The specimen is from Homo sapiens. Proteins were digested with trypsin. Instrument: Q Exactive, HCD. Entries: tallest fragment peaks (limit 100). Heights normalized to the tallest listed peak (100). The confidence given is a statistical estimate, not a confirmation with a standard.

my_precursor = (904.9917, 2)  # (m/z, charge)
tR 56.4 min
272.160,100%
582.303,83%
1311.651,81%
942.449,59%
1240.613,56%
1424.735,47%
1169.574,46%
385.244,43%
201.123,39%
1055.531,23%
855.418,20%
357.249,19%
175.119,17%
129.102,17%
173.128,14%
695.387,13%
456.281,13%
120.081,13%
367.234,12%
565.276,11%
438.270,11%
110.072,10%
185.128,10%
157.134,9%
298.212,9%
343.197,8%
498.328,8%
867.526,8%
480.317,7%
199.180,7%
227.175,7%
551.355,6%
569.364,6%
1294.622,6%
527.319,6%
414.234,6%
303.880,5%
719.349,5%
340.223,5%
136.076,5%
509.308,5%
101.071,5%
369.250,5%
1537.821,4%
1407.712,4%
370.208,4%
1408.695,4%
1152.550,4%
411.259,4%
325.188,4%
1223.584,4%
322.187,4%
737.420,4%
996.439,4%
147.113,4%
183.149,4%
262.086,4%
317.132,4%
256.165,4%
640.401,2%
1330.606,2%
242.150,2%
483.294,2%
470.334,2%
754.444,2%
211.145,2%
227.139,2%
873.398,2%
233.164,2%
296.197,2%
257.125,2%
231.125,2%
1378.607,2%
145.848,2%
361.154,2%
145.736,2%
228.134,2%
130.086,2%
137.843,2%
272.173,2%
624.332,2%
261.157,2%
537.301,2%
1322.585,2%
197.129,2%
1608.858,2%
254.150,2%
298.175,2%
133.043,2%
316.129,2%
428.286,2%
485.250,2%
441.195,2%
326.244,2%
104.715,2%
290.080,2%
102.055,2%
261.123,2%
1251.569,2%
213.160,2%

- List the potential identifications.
  SLAIIAANLSC[Carbamidomethyl]IPYFR
Estimated confidence: confident, 99%

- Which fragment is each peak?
  175.12 → y1
322.19 → y2
485.25 → y3
582.30 → y4
695.39 → y5
855.42 → y6
942.45 → y7
1055.53 → y8
1169.57 → y9
1240.61 → y10
1311.65 → y11
1424.74 → y12
1537.82 → y13
1608.86 → y14
201.12 → b2
272.16 → b3
385.24 → b4
498.33 → b5
569.36 → b6
640.40 → b7
754.44 → b8
867.53 → b9
565.28 → y4-17
1152.55 → y9-17
1223.58 → y10-17
1294.62 → y11-17
1407.71 → y12-17
254.15 → b3-18
367.23 → b4-18
480.32 → b5-18
551.36 → b6-18
737.42 → b8-17
173.13 → a2
357.25 → a4
470.33 → a5
157.13 → int(LA-28)
183.15 → int(IP-28)
185.13 → int(LA)
199.18 → int(II-28)
211.15 → int(IP)
227.18 → int(II)
228.13 → int(NL)
256.17 → int(IAA)
257.13 → int(AAN)
261.12 → int(PY)
298.21 → int(LAI)
361.15 → int(LSC[Carbamidomethyl])
369.25 → int(AIIA)
370.21 → int(IAAN)
120.08 → immonium F
133.04 → immonium C(cam)
136.08 → immonium Y

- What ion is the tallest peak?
  m/z 272.160 is assigned as b3, that is, the first 3 residues (SLA), charge 1+.

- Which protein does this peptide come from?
  Phosphoglucomutase-like protein 5 (PGM5, Q15124), residues 314 to 329.

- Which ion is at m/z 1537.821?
  Ion y13 is the peak at m/z 1537.821: the last 13 residues (IIAANLSCIPYFR), charge 1+.

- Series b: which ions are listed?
  b2, b3, b4, b5, b6, b7, b8 and b9.